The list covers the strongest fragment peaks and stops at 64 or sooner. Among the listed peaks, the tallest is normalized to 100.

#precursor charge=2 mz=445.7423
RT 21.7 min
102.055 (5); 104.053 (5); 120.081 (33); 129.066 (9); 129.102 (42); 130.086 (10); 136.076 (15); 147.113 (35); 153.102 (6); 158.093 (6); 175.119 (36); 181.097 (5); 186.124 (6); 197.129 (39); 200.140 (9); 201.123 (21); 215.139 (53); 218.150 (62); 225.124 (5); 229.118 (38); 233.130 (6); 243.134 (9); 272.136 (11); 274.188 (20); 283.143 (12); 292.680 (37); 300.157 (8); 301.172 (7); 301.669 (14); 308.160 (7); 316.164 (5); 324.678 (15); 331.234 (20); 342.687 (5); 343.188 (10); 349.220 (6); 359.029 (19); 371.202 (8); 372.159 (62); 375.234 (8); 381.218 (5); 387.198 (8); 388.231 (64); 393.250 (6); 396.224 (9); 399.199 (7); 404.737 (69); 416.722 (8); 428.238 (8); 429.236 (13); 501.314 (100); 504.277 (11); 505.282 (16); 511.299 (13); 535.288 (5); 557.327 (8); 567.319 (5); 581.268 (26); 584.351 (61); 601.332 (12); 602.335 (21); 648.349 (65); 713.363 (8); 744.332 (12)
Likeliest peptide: EIM[Oxidation]LNVR
Confidence in the match: 99%
Elemental formula: C37H67N11O12S | Calculated mass: 889.4691 Da | Mass error: +1.0 ppm | Intensity explained: 44% | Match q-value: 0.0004 | Protein's organism: Cellulophaga lytica | Observed mass: 889.470 Da
Peak labels: 102.055 [a1], 104.053 [M immonium], 158.093 [y1-NH3], 175.119 [y1], 215.139 [a2], 225.124 [b2-H2O], 243.134 [b2], 274.188 [y2], 292.680 [y5-CH4SO++], 316.164 [y5-NH3++], 324.678 [y5++], 349.220 [y6-CH4SO++], 371.202 [y3-NH3], 372.159 [b3-H2O], 381.218 [y6++], 388.231 [y3], 501.314 [y4], 584.351 [y5-CH4SO], 648.349 [y5]

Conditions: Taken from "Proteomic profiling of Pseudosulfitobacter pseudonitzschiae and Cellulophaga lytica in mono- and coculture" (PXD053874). Species in the dataset: Cellulophaga lytica and Pseudosulfitobacter pseudonitzschiae. The sample: material: cells from agar colonies; medium: RMAR agar (1.2% agar). Enzymatic digestion was performed using trypsin. The mass spectrometer used was Orbitrap Exploris 480, with HCD as the fragmentation method.